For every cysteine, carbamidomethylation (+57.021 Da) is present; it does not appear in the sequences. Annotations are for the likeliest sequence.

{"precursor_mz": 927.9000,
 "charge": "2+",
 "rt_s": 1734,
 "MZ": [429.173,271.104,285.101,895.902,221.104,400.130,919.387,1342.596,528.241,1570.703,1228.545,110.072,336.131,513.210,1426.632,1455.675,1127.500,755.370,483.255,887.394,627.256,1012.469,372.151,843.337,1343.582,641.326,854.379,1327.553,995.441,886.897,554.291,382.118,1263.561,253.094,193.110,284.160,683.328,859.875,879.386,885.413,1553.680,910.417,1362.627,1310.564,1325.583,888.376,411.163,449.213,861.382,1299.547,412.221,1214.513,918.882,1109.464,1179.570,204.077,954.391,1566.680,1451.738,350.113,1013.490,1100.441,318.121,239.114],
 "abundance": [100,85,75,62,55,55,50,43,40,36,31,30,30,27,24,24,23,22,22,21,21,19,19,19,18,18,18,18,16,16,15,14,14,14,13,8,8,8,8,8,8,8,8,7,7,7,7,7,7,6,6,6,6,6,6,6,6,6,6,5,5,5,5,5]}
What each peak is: immonium H at 110.072; b2-CH4SO at 221.104; internal TH at 239.114; y2-H2O at 253.094; y2 at 271.104; b2 at 285.101; b3-CH4SO at 336.131; y3 at 372.151; b3-H2O at 382.118; b3 at 400.130; y4-H2O at 411.163; y4 at 429.173; b4-CH4SO at 449.213; b4 at 513.210; y5 at 528.241; b5 at 627.256; y6 at 641.326; y7 at 755.370; b7 at 843.337; y15 2+ at 854.379; b15 2+ at 861.382; precursor-CH4SO 2+ at 895.902; precursor-NH3 2+ at 919.387; y9-NH3 at 995.441; y9 at 1012.469; b9 at 1100.441; y10 at 1127.500; y11 at 1228.545; b11-CH4SO at 1263.561; b11 at 1327.553; y12 at 1342.596; b12-CH4SO at 1362.627; b12 at 1426.632; y13 at 1455.675; y14-NH3 at 1553.680; b14-H2O at 1566.680; y14 at 1570.703
Sequence: M[Oxidation]HDLNTDQENLVGTHD
Confidence: near certain
PTMs: oxidation on M1
Molecular formula: C74H115N23O31S
Calculated monoisotopic mass: 1853.7850 Da
Precursor mass error: +0.2 ppm
Matched intensity: 81%
From protein: Mitotic checkpoint protein BUB3 (BUB3, O43684)
Residues: 81-96
Taxon: Homo sapiens
Neutral mass: 1853.785 Da

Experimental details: Source species: Homo sapiens. The fragmentation method was HCD.